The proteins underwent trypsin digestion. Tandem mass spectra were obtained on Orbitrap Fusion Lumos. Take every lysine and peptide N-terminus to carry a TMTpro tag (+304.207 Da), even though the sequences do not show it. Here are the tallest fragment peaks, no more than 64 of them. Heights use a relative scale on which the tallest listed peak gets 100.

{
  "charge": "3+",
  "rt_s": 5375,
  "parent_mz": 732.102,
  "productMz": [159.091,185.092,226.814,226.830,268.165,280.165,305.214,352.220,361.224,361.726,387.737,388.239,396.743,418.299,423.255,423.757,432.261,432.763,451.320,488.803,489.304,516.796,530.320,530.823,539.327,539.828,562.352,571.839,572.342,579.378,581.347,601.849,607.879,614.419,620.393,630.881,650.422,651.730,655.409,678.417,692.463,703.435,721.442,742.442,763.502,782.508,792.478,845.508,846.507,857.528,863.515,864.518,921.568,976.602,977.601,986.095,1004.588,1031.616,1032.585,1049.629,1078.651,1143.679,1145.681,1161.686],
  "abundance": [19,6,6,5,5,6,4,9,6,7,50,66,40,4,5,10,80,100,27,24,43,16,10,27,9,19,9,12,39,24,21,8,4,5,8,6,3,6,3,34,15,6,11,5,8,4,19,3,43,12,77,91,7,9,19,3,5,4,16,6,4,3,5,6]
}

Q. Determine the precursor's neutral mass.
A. It is 2193.284 Da, since (m/z − 1.00728) × 3 gives that value.

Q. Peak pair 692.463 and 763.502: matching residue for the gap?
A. The gap is 71.039, which matches alanine (A), residue mass 71.037.

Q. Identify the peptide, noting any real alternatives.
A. LM(ox)LPAWLGAGTALQK
Estimated probability: 0.99

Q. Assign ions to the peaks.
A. 846.507 = b5, 678.417 = b3, 451.320 = y1, 579.378 = y2, 159.091 = W immonium, 1032.585 = b6, 692.463 = y3, 562.352 = y2-NH3, 763.502 = y4, 921.568 = y6, 1049.629 = y8, 614.419 = b3-CH4SO, 1004.588 = a6, 1145.681 = b7, 1031.616 = y8-H2O, 305.214 = whole tag, 782.508 = b5-CH4SO, 418.299 = b1, 650.422 = a3